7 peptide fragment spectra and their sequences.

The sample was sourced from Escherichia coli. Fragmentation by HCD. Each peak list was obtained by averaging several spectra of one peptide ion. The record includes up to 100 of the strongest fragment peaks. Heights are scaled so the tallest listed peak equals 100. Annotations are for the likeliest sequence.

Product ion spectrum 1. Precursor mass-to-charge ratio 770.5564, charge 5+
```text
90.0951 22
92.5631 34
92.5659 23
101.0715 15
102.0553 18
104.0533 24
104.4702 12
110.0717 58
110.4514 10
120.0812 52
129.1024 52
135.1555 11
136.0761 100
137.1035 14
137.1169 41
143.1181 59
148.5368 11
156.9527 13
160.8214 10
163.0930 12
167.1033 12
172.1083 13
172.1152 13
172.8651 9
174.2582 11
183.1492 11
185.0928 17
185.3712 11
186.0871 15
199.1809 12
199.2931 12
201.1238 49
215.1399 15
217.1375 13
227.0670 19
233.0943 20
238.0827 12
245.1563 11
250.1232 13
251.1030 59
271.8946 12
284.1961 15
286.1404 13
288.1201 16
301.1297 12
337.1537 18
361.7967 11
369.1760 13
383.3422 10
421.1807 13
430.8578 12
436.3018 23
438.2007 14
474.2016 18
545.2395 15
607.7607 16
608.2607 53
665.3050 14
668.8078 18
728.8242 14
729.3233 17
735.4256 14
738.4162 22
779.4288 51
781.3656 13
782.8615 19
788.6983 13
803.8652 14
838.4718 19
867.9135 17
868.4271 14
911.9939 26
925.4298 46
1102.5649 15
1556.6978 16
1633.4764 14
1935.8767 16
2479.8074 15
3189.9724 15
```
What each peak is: 250.1232: y2 +CK | 337.1537: y3 +S | 438.2007: y4 +T | 668.8078: y11²⁺ | 782.8615: y13²⁺ +VE | 867.9135: y15²⁺ +GI | 925.4298: y16²⁺ +D | 607.7607: b10²⁺ | 728.8242: b12²⁺ +IE | 129.1024: y1-H2O | 233.0943: y2-NH3 | 421.1807: y4-NH3 | 251.1030: a2 | 284.1961: int. IGI | 286.1404: int. DGI | 288.1201: int. ATD | 102.0553: imm. E | 104.0533: imm. M | 110.0717: imm. H | 120.0812: imm. F | 136.0761: imm. Y | 729.3233: b12²⁺ iso1 | 868.4271: y15²⁺ iso1
Match: DYYHKGYATDIEMIGIEDGIVEFHRNNETTSCK, high
Bond coverage: 9 of 32
Order not shown by the fragments: D1-D10, I11-E12, M13-E17, G19-I20, V21-E22, F23-T29, C32-K33

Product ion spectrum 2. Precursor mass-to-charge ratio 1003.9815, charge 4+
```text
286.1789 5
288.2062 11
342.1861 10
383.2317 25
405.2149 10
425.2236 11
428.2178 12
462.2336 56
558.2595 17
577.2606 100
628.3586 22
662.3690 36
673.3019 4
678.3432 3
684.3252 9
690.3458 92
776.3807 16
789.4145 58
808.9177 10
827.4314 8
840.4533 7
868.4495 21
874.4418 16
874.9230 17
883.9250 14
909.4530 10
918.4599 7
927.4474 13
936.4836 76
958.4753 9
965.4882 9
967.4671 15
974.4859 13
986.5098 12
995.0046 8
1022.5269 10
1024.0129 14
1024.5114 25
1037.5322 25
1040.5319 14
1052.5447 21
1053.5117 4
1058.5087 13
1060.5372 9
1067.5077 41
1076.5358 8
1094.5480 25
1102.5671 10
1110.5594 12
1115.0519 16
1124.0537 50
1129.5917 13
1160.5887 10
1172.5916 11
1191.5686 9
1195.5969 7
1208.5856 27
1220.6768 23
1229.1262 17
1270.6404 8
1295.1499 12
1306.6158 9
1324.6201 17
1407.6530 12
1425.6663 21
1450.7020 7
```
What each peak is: 405.2149: y3 +TER | 462.2336: y4 +G | 577.2606: y5 +N(deam) | 690.3458: y6 +I | 789.4145: y7 +V | 936.4836: y8 +F | 1037.5322: y9 +T | 1094.5480: y10 +G | 1324.6201: y12 +DN(deam) | 1425.6663: y13 +T | 883.9250: y16²⁺ +PLM | 1110.5594: y29³⁺ | 684.3252: b7 | 927.4474: b9 +KD | 1040.5319: b10 +I | 827.4314: b15²⁺ | 974.4859: b17²⁺ +YM | 1067.5077: b19²⁺ +GE | 1124.0537: b20²⁺ +I | 1172.5916: b21²⁺ +P | 1229.1262: b22²⁺ +L | 918.4599: y8-H2O | 1076.5358: y10-H2O | 1191.5686: y11-H2O | 1306.6158: y12-H2O | 1407.6530: y13-H2O | 874.9230: y16-H2O²⁺ | 909.4530: b9-H2O | 1022.5269: b10-H2O | 965.4882: b17-H2O²⁺ | 1058.5087: b19-H2O²⁺ | 1115.0519: b20-H2O²⁺ | 342.1861: int. PLM | 558.2595: int. PLMTD
Match: EAPEGTVKDIKEQEVYMGEIPLMTDN(deam)GTFVIN(deam)GTER, very high
Bond coverage: 19 of 35
Order not shown by the fragments: E1-V7, K8-D9, K11-V15, Y16-M17, G18-E19, D25-N26, T34-R36

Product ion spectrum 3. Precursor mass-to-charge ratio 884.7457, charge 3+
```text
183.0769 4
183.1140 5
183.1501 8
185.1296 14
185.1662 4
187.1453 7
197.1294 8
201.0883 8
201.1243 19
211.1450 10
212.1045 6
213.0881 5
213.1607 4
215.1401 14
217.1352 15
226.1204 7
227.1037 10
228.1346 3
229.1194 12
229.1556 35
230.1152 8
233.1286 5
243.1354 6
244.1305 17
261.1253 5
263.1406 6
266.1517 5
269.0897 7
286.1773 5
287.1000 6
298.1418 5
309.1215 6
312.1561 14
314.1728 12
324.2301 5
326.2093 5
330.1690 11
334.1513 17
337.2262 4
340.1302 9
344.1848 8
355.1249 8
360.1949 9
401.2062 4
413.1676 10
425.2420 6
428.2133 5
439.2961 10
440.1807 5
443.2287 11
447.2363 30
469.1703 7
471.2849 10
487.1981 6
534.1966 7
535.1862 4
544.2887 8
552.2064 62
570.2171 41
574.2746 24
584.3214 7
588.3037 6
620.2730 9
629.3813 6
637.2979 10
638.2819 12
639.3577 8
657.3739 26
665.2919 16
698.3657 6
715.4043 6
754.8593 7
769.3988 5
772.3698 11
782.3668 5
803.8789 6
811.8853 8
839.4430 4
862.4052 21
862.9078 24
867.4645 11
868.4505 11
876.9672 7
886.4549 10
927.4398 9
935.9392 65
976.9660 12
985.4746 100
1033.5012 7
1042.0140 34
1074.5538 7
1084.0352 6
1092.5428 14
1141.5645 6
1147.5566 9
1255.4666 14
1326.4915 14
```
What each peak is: 443.2287: y7²⁺ | 1147.5566: y9 +FD | 574.2746: y9²⁺ | 754.8593: y12²⁺ +FVD | 811.8853: y13²⁺ +N | 862.4052: y14²⁺ +T | 935.9392: y15²⁺ +F | 985.4746: y16²⁺ +V | 1042.0140: y17²⁺ +I | 1092.5428: y18²⁺ +T | 183.0769: b2 +E(pyro)A | 355.1249: b4 +GD | 469.1703: b5 +N | 570.2171: b6 +T | 782.3668: b8 +IV | 927.4398: y15-NH3²⁺ | 976.9660: y16-NH3²⁺ | 1033.5012: y17-NH3²⁺ | 1084.0352: y18-NH3²⁺ | 552.2064: b6-H2O | 665.2919: b7-H2O | 212.1045: a3 | 185.1662: int. IV-CO | 187.1453: int. TI-CO | 197.1294: int. TI-H2O | 213.1607: int. IV | 215.1401: int. TI | 287.1000: int. GDN | 862.9078: y14²⁺ iso1
Match: E(pyro)AGDNTIVFTNFVDFDSSWGHRR, very high
Bond coverage: 11 of 22
Order not shown by the fragments: E1-A2, G3-D4, F12-D14, F15-D16, S17-R23

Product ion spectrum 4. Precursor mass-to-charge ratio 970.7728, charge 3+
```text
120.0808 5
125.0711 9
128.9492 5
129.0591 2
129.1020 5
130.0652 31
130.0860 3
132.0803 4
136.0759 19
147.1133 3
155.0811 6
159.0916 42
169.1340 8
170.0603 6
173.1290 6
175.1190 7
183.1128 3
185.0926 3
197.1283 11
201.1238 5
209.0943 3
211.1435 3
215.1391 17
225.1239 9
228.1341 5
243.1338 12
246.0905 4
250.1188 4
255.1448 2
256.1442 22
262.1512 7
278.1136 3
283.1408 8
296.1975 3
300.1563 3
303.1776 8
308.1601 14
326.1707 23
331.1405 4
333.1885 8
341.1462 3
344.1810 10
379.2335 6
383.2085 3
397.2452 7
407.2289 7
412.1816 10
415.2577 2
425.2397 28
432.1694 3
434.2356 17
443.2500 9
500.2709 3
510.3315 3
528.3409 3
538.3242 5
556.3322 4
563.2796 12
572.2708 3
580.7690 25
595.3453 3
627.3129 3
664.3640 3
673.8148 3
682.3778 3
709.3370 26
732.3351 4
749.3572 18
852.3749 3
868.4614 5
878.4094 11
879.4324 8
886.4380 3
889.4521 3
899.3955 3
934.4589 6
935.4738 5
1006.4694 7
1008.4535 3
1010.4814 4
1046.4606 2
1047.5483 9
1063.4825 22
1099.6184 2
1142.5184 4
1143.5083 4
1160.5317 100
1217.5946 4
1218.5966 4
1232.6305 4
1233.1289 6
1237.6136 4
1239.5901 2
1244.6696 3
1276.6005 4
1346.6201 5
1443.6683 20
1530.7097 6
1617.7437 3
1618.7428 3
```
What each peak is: 175.1190: y1 +R | 262.1512: y2 +S | 333.1885: y3 +A | 434.2356: y4 +T | 563.2796: y5 +E | 749.3572: y6 +W | 878.4094: y7 +E | 1006.4694: y8 +Q | 1063.4825: y9 +G | 1160.5317: y10 +P | 580.7690: y10²⁺ | 1346.6201: y11 +W | 673.8148: y11²⁺ | 1443.6683: y12 +P | 1530.7097: y13 +S | 1617.7437: y14 +S | 225.1239: b2 +E(pyro)L | 326.1707: b3 +T | 425.2397: b4 +V | 538.3242: b5 +I | 595.3453: b6 +G | 682.3778: b7 +S | 868.4614: b8 +W | 732.3351: y6-NH3 | 1046.4606: y9-NH3 | 1142.5184: y10-H2O | 1143.5083: y10-NH3 | 308.1601: b3-H2O | 407.2289: b4-H2O | 664.3640: b7-H2O | 197.1283: a2 | 397.2452: a4 | 510.3315: a5 | 155.0811: int. PG | 173.1290: int. TV-CO | 183.1128: int. TV-H2O | 185.0926: int. SP | 201.1238: int. TV | 215.1391: int. LT | 283.1408: int. PGQ | 331.1405: int. GSW | 412.1816: int. PGQE | 136.0759: imm. Y | 159.0916: imm. W | 1618.7428: y14 iso1
Match: E(pyro)LTVIGSWM(ox)N(deam)YSSPWPGQEWETASR, very high
Bond coverage: 21 of 24
Order not shown by the fragments: E1-L2, M9-Y11

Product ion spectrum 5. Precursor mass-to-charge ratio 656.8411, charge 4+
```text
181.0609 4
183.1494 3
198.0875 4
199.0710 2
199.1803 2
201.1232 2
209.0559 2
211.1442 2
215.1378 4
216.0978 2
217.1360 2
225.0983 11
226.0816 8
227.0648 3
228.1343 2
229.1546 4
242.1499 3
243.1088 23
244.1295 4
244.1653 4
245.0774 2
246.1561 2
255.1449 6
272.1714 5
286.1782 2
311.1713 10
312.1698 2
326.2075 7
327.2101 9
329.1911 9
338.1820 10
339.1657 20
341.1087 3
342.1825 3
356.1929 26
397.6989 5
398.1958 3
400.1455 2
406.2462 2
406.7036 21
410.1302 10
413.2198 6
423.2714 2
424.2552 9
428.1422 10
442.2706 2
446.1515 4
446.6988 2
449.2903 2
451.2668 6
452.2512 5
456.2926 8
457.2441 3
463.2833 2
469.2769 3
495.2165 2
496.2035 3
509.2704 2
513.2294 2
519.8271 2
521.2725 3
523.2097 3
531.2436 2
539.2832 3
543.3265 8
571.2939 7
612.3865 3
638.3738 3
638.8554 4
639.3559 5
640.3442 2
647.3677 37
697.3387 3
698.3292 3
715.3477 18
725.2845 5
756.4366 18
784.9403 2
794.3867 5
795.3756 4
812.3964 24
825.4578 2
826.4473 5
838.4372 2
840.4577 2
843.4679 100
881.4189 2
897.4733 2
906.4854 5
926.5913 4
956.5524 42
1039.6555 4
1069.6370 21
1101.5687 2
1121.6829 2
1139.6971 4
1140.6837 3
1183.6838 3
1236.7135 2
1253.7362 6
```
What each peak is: 272.1714: y2 +PR | 329.1911: y3 +G | 571.2939: y5 +NQ | 715.3477: y7 +GS | 812.3964: y8 +P | 406.7036: y8²⁺ | 245.0774: b2 +ED | 446.1515: b4 +NS | 255.1449: y2-NH3 | 312.1698: y3-NH3 | 697.3387: y7-H2O | 794.3867: y8-H2O | 795.3756: y8-NH3 | 397.6989: y8-H2O²⁺ | 227.0648: b2-H2O | 341.1087: b3-H2O | 428.1422: b4-H2O | 840.4577: b15-H2O²⁺ | 398.1958: y8-H2O²⁺ iso1
Match: EDNSLPVRKPSFLITN(deam)PGSNQGPR, high
Bond coverage: 7 of 23
Order not shown by the fragments: E1-D2, N3-S4, L5-N16, G18-S19, N20-Q21, P23-R24

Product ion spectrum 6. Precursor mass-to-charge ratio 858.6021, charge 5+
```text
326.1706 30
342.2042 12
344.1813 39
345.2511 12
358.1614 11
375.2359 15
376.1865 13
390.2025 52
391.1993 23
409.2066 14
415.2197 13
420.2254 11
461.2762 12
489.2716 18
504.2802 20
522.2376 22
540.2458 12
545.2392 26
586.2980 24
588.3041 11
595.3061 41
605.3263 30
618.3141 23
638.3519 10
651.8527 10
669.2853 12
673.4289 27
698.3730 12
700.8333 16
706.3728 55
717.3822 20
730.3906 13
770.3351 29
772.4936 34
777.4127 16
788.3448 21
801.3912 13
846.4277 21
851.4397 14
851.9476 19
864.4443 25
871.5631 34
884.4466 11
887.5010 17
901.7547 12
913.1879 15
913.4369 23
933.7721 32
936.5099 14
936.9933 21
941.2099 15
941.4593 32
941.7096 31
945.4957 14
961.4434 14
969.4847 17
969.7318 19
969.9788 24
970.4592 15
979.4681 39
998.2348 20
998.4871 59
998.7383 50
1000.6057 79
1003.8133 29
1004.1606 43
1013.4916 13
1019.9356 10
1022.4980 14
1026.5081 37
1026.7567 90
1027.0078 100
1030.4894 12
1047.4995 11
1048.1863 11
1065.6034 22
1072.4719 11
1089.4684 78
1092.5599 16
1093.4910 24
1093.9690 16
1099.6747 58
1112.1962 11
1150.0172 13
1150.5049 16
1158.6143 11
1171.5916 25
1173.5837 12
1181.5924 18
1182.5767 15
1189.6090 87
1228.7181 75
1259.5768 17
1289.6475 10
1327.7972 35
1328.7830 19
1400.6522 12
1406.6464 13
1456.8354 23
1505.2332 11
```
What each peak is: 375.2359: y3 +SLR | 504.2802: y4 +E | 605.3263: y5 +T | 706.3728: y6 +T | 777.4127: y7 +A | 864.4443: y8 +S | 979.4681: y9 +D | 1092.5599: y10 +L | 1189.6090: y11 +P | 595.3061: y11²⁺ | 651.8527: y12²⁺ +L | 788.3448: b7 | 998.4871: b9 +PI | 1019.9356: b19²⁺ | 1150.0172: b21²⁺ +FI | 588.3041: y5-NH3 | 846.4277: y8-H2O | 1171.5916: y11-H2O | 586.2980: y11-H2O²⁺ | 409.2066: b4-H2O | 540.2458: b5-H2O | 669.2853: b6-H2O | 770.3351: b7-H2O | 326.1706: int. PLD | 344.1813: int. TLE | 358.1614: int. IED | 376.1865: int. DFI | 390.2025: int. FIE | 391.1993: int. FIE iso1 | 1150.5049: b21²⁺ iso1
Match: EPISMETPIGDDEDSHLGDFIEDTTLELPLDSATTESLR, high
Bond coverage: 14 of 38
Order not shown by the fragments: E1-T7, P8-I9, G10-D19, F20-I21, E22-E27, S37-R39

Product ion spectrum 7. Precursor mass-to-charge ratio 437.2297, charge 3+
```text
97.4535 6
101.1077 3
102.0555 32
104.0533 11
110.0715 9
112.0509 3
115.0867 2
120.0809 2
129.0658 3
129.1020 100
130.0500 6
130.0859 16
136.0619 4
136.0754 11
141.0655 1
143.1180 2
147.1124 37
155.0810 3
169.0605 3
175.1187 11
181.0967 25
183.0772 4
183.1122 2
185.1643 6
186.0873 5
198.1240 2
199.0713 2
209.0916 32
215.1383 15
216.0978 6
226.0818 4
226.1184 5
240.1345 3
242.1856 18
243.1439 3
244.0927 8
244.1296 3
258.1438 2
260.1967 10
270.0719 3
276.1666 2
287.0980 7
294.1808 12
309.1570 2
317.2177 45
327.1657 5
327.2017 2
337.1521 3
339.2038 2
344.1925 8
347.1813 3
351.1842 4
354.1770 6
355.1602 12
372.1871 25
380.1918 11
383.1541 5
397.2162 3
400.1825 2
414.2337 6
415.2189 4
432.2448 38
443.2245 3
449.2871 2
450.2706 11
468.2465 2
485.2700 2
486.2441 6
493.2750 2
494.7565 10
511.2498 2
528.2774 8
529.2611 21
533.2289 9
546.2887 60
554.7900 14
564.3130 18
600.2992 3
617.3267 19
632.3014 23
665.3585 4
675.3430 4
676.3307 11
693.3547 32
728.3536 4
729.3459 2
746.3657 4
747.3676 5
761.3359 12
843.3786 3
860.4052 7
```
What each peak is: 147.1124: y1 +K | 260.1967: y2 +L | 317.2177: y3 +G | 432.2448: y4 +N(deam) | 546.2887: y5 +N | 617.3267: y6 +A | 746.3657: y7 +E | 860.4052: y8 +N | 494.7565: y9²⁺ +K | 209.0916: b2 +E(pyro)P | 450.2706: b4 +IK | 564.3130: b5 +N | 693.3547: b6 +E | 347.1813: b6²⁺ | 129.1020: y1-H2O | 130.0859: y1-NH3 | 242.1856: y2-H2O | 414.2337: y4-H2O | 415.2189: y4-NH3 | 529.2611: y5-NH3 | 600.2992: y6-NH3 | 728.3536: y7-H2O | 729.3459: y7-NH3 | 843.3786: y8-NH3 | 486.2441: y9-NH3²⁺ | 675.3430: b6-H2O | 676.3307: b6-NH3 | 747.3676: b7-NH3 | 181.0967: a2 | 294.1808: a3 | 665.3585: a6 | 186.0873: int. AN | 216.0978: int. NE-CO | 226.0818: int. NE-H2O | 243.1439: int. KN | 244.0927: int. NE | 287.0980: int. NN(deam)G | 354.1770: int. KNE-H2O | 372.1871: int. KNE | 400.1825: int. NN(deam)GL | 443.2245: int. KNEA | 485.2700: int. IKNE | 101.1077: imm. K | 102.0555: imm. E
Match: E(pyro)PIKNEANN(deam)GLK, very high
Bond coverage: 10 of 11
Order not shown by the fragments: E1-P2